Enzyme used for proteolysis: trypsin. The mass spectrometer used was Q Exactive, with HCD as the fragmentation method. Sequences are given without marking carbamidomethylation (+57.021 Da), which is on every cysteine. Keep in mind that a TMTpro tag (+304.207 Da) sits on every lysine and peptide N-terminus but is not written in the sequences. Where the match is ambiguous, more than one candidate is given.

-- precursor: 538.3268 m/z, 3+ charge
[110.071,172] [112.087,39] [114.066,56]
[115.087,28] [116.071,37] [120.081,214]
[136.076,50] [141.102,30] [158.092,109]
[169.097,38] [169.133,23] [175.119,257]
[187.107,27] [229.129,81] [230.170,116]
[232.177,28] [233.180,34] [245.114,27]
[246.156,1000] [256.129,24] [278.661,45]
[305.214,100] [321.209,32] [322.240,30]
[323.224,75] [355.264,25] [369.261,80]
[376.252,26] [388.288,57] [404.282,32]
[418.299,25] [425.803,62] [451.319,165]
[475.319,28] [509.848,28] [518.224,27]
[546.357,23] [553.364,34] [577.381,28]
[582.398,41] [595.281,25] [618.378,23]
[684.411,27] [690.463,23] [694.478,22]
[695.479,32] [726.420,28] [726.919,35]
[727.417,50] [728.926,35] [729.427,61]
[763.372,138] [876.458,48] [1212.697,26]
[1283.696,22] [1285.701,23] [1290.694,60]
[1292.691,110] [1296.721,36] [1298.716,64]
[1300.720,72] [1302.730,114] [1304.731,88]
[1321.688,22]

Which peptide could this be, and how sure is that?
KLPASFDAR, probability 99%

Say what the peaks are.
175.119 [y(1)], 246.156 [y(2)], 595.281 [y(5)], 763.372 [y(7)], 876.458 [y(8)], 369.261 [b(1)^2+], 425.803 [b(2)^2+], 509.848 [b(4)^2+], 553.364 [b(5)^2+], 684.411 [b(7)^2+], 158.092 [y(1)-NH3], 229.129 [y(2)-NH3], 141.102 [int(PA-CO)], 169.097 [int(PA)], 256.129 [int(PAS)], 518.224 [int(PASFD)], 112.087 [imm R-NH3], 120.081 [imm F], 305.214 [whole tag]